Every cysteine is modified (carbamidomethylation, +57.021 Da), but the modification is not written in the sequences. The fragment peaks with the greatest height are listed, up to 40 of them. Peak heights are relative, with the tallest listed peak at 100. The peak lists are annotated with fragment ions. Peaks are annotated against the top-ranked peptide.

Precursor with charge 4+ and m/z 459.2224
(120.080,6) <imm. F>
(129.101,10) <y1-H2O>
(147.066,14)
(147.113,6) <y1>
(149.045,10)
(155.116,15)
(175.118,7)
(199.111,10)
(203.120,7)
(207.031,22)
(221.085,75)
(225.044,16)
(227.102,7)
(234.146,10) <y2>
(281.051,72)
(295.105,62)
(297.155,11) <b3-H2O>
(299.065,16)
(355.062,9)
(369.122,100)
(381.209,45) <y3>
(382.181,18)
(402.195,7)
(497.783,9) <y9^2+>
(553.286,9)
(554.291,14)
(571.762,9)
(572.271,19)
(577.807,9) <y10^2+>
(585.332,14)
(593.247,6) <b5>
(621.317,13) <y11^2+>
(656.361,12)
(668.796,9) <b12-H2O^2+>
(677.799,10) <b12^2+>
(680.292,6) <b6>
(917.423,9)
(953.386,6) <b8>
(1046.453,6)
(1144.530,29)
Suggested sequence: GKEYDSCIKEGSVFSK
Confidence: almost certain, 99%
PTMs: only the fixed ones | Matched intensity: 21% | Cleavages seen: 8 of 15 | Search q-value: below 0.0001 | Precursor neutral mass: 1832.860 Da | Stretches of unproven order: G1-D5, K9-S12

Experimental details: Sample origin: Sus scrofa domesticus. Conditions of this sample: material: spermatozoa. For digestion, trypsin was used. Measured on TripleTOF 5600.